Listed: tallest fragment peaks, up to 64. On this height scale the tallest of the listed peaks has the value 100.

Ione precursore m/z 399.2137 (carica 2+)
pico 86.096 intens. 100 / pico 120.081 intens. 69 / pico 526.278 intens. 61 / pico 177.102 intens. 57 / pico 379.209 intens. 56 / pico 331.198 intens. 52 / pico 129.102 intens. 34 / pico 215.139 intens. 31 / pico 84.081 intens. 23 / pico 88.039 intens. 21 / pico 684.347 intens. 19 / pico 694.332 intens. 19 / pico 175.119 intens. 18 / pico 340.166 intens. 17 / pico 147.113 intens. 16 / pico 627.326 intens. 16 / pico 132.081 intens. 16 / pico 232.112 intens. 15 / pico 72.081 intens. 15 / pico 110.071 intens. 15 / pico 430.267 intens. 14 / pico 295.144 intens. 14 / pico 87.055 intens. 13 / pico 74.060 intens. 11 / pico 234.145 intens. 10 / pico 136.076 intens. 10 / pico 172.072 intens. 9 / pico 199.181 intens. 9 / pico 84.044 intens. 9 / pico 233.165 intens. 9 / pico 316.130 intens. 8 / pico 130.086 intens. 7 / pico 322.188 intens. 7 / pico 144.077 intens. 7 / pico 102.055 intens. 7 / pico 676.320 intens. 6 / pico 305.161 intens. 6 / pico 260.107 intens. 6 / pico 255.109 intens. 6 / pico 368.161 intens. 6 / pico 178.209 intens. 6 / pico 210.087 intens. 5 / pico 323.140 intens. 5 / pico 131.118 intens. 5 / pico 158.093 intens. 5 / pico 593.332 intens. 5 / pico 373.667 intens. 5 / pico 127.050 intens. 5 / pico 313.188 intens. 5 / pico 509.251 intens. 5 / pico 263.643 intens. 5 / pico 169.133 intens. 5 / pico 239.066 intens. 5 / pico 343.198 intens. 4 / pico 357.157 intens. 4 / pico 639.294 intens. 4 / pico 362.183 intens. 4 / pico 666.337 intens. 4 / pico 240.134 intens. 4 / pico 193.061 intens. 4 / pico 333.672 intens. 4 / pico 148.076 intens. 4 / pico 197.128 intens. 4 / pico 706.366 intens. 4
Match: ITGHN[+0.9840]VR (confidence 90%)
Calculated monoisotopic mass: 796.4192 Da
Precursor mass error: -7.9 ppm
Explained intensity: 31%
Bonds covered: 4 of 6
Annotated peaks:
- 72.081: immonium V
- 74.060: immonium T
- 86.096: immonium L/I
- 110.071: immonium H
- 158.093: y(1)-NH3
- 175.119: y(1)
- 197.128: b(2)-H2O
- 215.139: b(2)
- 263.643: y(4)^2
- 333.672: y(6)-H2O^2
- 509.251: y(4)-NH3
- 526.278: y(4)
- 666.337: y(6)-H2O
- 684.347: y(6)

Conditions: The sample derives from Borreliella burgdorferi. Conditions of this sample: run type: fraction series; strain: B31-5A4; extract: total proteome, high pH reversed-phase fractionation; fraction: fraction 3.